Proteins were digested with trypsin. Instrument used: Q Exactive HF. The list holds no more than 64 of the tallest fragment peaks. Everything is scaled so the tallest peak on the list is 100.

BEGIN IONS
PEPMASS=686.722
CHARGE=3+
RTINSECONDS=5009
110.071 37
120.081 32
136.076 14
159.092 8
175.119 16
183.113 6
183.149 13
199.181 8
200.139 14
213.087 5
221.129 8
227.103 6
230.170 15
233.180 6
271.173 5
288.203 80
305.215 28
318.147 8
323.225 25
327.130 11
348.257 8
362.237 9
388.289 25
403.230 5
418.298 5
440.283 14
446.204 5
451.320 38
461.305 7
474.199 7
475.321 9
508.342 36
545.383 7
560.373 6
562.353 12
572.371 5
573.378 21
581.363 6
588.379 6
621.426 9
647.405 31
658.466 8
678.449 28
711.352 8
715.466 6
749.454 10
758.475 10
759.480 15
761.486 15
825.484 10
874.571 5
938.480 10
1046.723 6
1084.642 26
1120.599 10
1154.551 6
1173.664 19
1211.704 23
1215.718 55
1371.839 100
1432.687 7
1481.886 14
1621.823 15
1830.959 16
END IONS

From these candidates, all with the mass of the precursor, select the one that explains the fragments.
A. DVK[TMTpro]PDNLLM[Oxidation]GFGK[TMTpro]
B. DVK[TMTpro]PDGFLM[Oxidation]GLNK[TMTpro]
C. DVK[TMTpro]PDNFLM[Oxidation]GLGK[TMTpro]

Candidate C: DVK[TMTpro]PDNFLM[Oxidation]GLGK[TMTpro]. Matched b and y fragment ions: 3 for A, 3 for B and 7 for C.

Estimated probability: 99%
Marked peaks: {"y1": 451.320, "y2": 508.342, "imm(F)": 120.081, "b3": 647.405, "intact tag": 305.215, "y4": 678.449, "y5-CH4SO": 761.486, "b7": 1120.599, "y5": 825.484, "y3": 621.426, "y6-CH4SO": 874.571}